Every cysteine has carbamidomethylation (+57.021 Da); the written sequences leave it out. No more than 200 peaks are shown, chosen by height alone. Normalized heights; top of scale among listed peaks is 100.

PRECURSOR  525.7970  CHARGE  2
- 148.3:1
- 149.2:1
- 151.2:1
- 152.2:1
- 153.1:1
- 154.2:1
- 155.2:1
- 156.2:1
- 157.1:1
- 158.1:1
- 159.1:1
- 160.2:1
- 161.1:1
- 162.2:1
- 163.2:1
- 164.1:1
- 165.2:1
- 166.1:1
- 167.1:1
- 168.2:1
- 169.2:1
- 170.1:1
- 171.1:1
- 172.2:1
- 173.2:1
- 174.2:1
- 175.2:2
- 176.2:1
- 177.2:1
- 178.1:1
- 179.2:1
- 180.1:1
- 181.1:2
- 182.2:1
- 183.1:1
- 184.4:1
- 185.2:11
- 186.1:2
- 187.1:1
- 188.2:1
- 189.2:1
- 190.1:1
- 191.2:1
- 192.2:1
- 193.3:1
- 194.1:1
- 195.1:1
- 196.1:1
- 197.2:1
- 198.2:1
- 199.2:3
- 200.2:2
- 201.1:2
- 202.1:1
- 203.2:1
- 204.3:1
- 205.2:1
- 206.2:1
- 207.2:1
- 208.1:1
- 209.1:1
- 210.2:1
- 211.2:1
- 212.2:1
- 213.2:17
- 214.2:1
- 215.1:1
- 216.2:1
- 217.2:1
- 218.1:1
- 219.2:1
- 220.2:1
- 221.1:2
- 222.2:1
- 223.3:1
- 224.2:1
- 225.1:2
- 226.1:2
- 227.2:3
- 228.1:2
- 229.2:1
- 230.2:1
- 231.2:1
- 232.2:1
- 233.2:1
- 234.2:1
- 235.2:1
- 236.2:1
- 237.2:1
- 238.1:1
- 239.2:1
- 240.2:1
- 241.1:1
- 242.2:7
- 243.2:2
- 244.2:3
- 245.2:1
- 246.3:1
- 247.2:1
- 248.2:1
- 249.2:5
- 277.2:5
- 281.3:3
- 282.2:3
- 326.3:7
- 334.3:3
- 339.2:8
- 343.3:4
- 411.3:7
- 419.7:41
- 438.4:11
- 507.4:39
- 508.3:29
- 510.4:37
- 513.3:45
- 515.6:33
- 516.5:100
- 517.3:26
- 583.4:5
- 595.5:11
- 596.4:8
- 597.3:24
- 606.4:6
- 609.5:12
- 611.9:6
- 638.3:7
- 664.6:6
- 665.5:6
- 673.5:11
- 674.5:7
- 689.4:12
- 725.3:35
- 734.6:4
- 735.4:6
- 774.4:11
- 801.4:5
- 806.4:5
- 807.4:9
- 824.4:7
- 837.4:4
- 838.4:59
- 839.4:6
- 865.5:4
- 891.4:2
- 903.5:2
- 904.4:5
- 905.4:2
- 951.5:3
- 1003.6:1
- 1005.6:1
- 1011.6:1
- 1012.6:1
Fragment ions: y1 = 181.1; y2 = 282.2; y3 = 339.2; y5 = 597.3; y6 = 725.3; y7 = 838.4; y7++ = 419.7; y8 = 951.5; b2 = 213.2; b3 = 326.3; b5 = 583.4; a2 = 185.2; prec-H2O++ = 516.5; y7 isotope = 839.4
Suggested sequence: VLLQEEGTR(+6.02), probability 0.99
Molecular formula: C38[13C]6H77N13O16; Calculated mass: 1049.5813 Da; Mass error: -1.7 ppm; Bond coverage: 8 of 8; Source protein: Desmoplakin (DSP, P15924); Order not fixed by the main ion series: none

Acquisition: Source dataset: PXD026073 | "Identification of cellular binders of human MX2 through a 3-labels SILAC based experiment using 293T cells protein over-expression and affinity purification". Origin (species): Homo sapiens. Sample conditions: strain: 293T; material: cell lysate; extract: streptavidin affinity purification. Peptides were generated by digestion with trypsin. MS instrument: LTQ Orbitrap Velos. Fragment m/z values are accurate only to about 0.5.